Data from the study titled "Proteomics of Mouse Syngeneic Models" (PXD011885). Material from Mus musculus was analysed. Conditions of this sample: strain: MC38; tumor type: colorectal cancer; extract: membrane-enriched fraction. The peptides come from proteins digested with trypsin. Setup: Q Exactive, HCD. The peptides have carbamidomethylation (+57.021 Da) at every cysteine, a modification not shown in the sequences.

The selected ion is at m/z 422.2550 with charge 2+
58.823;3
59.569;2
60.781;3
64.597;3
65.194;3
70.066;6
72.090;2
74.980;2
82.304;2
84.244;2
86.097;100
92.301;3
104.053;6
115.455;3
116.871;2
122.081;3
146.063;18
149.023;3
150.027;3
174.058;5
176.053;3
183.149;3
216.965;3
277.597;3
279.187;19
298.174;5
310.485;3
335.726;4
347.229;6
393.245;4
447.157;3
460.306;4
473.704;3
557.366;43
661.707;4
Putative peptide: (+42.01)-MLPLSIK
Chance of being right: 0.95
Runners-up: none in contention
Calculated monoisotopic mass: 842.4936 Da
Error: +2.2 ppm
Cleavages seen: 3 of 6
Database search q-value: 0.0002
Source protein: Zinc transporter 7 (Slc30a7, Q9JKN1)
Residues: 1-7
Taxon: Mus musculus
Precursor neutral mass: 842.495 Da
Fragment matches: immonium P (70.066), immonium L/I (86.097), immonium M (104.053), a1 (146.063), b1 (174.058), y5++ (279.187), internal-PLS (298.174), y6++ (335.726), y3 (347.229), y5 (557.366)